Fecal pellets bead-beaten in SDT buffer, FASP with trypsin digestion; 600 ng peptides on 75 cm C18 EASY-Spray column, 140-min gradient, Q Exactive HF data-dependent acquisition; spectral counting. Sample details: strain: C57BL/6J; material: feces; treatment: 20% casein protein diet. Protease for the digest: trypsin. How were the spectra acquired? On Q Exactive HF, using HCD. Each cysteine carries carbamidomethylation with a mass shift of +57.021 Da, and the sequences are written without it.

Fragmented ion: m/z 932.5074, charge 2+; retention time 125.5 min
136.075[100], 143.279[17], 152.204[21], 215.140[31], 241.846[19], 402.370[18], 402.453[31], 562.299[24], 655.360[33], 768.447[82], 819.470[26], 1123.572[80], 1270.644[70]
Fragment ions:
* 136.08 = immonium Y
* 215.14 = internal TI
* 655.36 = b6+
* 768.45 = b7+
* 1123.57 = b10+
* 1270.64 = b11+
Peptide call: IPTITEIPEEFYVTLV
Reliability: 0.45
Close rivals: nothing close